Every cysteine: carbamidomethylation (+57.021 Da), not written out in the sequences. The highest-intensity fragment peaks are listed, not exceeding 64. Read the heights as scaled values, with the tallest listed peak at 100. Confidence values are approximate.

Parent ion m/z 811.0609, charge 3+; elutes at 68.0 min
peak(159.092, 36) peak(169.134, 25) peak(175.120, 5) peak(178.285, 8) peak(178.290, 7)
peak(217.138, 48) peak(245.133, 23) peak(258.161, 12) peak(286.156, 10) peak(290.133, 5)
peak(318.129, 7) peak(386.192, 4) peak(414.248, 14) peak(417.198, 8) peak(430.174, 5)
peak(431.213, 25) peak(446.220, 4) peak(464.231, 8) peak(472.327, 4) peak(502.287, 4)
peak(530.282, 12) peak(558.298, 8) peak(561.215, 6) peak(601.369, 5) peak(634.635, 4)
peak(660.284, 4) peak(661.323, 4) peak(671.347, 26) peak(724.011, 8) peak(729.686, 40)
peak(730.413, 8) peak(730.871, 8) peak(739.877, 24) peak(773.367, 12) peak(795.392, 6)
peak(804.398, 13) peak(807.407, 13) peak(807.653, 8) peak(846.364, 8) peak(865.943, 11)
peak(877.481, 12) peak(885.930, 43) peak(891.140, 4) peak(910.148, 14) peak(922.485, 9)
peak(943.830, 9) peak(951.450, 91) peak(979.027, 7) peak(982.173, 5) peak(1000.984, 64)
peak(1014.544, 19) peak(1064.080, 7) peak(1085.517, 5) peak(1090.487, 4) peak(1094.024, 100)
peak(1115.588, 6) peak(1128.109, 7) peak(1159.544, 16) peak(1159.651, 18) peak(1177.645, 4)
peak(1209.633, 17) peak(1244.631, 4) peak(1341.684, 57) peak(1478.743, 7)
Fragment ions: 159.09 -> Imm-W | 175.12 -> y1 | 217.14 -> a2 | 245.13 -> b2 | 258.16 -> int(WV-CO) | 286.16 -> int(WV) | 290.13 -> int(MW-CO) | 318.13 -> int(MW) | 417.20 -> int(MWV) | 430.17 -> int(YEH) | 431.21 -> b3 | 472.33 -> y4 | 502.29 -> a4 | 530.28 -> b4 | 558.30 -> y9^2 | 561.22 -> int(MYEH) | 601.37 -> y5 | 661.32 -> b5 | 671.35 -> y11^2 | 729.69 -> y17^3 | 730.41 -> y6 | 730.87 -> y12-H2O^2 | 739.88 -> y12^2 | 773.37 -> y18^3 | 795.39 -> y13-H2O^2 | 804.40 -> y13^2 | 877.48 -> y7 | 885.93 -> y14^2 | 951.45 -> y15^2 | 1000.98 -> y16^2 | 1014.54 -> y8 | 1085.52 -> y17-NH3^2 | 1090.49 -> b8 | 1094.02 -> y17^2 | 1115.59 -> y9 | 1159.54 -> y18^2 | 1244.63 -> y10 | 1341.68 -> y11 | 1478.74 -> y12
Peptide candidates:
1) IMWVMYEHPETHFEELALR, probability 0.99
PTMs: none
Theoretical neutral mass: 2430.1501 Da
Precursor error: +4.4 ppm
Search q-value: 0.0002
Source protein: Bifunctional aldehyde-alcohol dehydrogenase AdhE (adhE, P0A9Q8)
Location: 554-572
Species: Escherichia coli

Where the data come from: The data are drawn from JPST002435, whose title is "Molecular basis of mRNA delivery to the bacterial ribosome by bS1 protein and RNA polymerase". Sample from Escherichia coli. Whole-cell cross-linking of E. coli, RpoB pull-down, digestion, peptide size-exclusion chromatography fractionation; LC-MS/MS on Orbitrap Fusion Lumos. Conditions of this sample: fraction: peptide SEC fraction 8. The proteins were cleaved with trypsin. Fragmentation was carried out by HCD, with Orbitrap Fusion Lumos as the instrument.